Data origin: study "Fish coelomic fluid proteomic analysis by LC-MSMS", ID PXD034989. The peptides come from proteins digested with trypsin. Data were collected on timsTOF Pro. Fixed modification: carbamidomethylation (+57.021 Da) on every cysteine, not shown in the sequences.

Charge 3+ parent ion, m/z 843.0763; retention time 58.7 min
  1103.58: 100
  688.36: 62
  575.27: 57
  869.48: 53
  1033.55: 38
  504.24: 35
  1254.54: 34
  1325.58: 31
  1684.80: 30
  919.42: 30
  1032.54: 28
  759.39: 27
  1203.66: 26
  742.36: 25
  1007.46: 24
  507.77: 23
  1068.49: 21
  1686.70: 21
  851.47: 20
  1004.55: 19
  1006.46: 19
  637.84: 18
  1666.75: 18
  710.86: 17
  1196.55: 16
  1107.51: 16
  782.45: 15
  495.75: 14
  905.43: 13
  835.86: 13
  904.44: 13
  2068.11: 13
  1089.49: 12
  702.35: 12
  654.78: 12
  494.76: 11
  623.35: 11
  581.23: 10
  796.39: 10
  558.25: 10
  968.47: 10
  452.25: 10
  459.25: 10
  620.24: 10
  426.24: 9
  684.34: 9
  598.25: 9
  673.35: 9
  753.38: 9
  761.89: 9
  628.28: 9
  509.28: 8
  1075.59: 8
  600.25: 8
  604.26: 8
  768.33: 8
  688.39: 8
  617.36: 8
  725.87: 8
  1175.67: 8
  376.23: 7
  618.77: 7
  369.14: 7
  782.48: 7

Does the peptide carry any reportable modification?
Affirmative: oxidation on M13.

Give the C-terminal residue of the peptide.
K (lysine).

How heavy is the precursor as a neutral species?
That works out to 2526.207 Da: (m/z − 1.00728) × 3.

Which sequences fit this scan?
RLPSLTNSYAVAM[Oxidation]TSCALANENK
Posterior probability: 99%
Lower-ranked matches: none close

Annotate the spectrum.
b8-H2O^2+ = 426.24 | y4 = 504.24 | b9-H2O^2+ = 507.77 | y5-NH3 = 558.25 | y5 = 575.27 | y11-H2O^2+ = 618.77 | y12-NH3^2+ = 654.78 | y6 = 688.36 | b13-NH3^2+ = 702.35 | b13^2+ = 710.86 | y7-NH3 = 742.36 | y7 = 759.39 | b7 = 782.45 | b15-NH3^2+ = 796.39 | b8-H2O = 851.47 | b8 = 869.48 | y8 = 919.42 | b18-NH3^2+ = 968.47 | a9 = 1004.55 | y9 = 1006.46 | y9 M+1 = 1007.46 | b9 = 1032.54 | a10 = 1075.59 | y10-H2O = 1089.49 | b10 = 1103.58 | y10 = 1107.51 | y11 = 1254.54 | y12 = 1325.58

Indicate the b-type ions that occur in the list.
b7, b8, b9, b10 and b13.

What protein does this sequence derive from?
Uncharacterized protein (A0A8C9XGN0, Sander lucioperca), residues 1169 to 1191; it is shared, with other genes numbering 8.

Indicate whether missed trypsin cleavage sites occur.
Yes: after R1 (1 in all).

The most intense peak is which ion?
Ion: b10. m/z: 1103.58. Corresponds to the first 10 residues (RLPSLTNSYA), charge 1+.